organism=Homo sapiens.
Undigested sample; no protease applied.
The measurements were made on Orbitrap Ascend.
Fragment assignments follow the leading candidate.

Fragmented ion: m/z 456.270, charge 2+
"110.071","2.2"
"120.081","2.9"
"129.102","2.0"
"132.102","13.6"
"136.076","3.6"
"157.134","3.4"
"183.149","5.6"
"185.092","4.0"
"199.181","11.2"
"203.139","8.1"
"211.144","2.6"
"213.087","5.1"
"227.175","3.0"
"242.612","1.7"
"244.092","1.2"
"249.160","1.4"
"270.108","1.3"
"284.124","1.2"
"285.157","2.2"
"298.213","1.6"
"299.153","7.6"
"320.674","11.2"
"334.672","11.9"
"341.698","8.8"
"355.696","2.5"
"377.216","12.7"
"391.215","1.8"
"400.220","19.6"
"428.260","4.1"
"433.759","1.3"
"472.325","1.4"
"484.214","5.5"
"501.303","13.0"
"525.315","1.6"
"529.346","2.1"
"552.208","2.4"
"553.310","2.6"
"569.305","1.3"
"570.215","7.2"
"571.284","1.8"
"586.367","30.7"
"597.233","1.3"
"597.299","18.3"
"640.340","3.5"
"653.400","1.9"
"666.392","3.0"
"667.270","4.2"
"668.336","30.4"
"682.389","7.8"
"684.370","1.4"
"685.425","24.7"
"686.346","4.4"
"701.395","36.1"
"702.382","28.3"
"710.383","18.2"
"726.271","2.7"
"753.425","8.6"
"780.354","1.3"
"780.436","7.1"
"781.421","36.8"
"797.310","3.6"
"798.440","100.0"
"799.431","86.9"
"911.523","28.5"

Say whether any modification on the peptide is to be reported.
No, none.

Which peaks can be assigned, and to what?
132.102 is y1, 183.149 is a2, 211.144 is b2, 227.175 is y2-H2O, 270.108 is int(PDG), 391.215 is y8-NH3²⁺, 472.325 is y4, 529.346 is y5, 586.367 is y6, 684.370 is y7-NH3, 701.395 is y7, 780.436 is b8, 781.421 is y8-NH3, 798.440 is y8

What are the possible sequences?
LPDGGARLL
ID confidence: 0.98

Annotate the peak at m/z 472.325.
That's y4 at m/z 472.325, in other words the last 4 residues (ARLL), charge 1+.